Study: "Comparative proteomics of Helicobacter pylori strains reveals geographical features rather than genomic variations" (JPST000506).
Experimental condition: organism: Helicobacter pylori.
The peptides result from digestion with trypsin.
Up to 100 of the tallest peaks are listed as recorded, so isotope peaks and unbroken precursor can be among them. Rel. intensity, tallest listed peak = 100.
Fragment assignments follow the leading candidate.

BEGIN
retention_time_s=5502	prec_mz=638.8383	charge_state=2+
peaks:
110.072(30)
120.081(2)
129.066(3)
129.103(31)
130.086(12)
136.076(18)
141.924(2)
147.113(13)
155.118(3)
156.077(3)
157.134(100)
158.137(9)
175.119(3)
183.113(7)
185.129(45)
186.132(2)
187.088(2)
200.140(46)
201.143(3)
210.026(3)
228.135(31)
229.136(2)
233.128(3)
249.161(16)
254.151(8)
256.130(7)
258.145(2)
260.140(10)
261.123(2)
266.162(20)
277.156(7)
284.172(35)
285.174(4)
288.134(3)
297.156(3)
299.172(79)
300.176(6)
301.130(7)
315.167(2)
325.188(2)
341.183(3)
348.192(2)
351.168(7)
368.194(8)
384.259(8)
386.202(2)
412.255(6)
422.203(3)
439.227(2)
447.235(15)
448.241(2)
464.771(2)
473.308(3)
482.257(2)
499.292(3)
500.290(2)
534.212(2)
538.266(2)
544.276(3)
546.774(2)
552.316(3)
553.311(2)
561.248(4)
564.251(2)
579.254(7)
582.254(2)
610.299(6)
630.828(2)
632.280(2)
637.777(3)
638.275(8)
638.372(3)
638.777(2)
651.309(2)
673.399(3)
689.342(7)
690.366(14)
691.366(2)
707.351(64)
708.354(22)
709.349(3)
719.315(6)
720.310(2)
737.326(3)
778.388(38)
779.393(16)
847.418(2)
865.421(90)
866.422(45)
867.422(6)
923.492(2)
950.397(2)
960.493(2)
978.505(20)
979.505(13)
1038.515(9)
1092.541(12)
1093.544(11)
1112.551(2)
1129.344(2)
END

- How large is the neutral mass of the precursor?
  From (m/z − 1.00728) × 2 we get 1275.662 Da.

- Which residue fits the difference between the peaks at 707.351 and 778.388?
  Observed 71.037, residue mass 71.037, matched to alanine (A).

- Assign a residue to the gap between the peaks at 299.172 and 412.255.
  The spacing comes out at 113.083. That corresponds to leucine or isoleucine (L/I), residue mass 113.084.

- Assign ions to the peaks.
  a2 157.13
y7 865.42
b3 299.17
y5 707.35
LN-CO internal 200.14
b2 185.13
y7 13C 866.42
y6 778.39
y2 284.17
LN internal 228.14
y1-H2O 129.10
imm. H 110.07
y5 13C 708.35
y8 978.51
y2-H2O 266.16
imm. Y 136.08
y6 13C 779.39
y3 447.24
y8 13C 979.51
y1 147.11
y1-NH3 130.09
y9 1092.54
y9 13C 1093.54
a2 13C 158.14
a4 384.26
YH internal 301.13
SAP internal 256.13
y7 13C2 867.42
b4 412.26
b3 13C 300.18
y4 610.30
PYYH internal 561.25
y2 13C 285.17
NLS-H2O internal 297.16
PY-CO internal 233.13
b5 499.29
LN-CO internal 13C 201.14
b6-H2O 552.32
y3 13C 448.24
b5-NH3 482.26
y8-H2O 960.49
y9-NH3++ 538.27
NLSA internal 386.20
NLS internal 315.17
LN internal 13C 229.14
y7-H2O 847.42
y9++ 546.77
b10-H2O 1112.55
b2 13C 186.13
PY internal 261.12

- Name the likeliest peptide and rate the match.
  1. ALNLSAPYYHK: 99%

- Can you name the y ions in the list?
  y1, y2, y3, y4, y5, y6, y7, y8 and y9.

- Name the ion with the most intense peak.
  The ion at m/z 157.134 is a2, corresponding to the first 2 residues (AL), charge 1+, minus CO.

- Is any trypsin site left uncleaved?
  None.

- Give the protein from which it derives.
  Tellurite resistance TerB family protein (AA973_02150, A0A1A9HA90, Helicobacter pylori), residues 215 to 225; the same sequence is also encoded elsewhere (other genes: 5).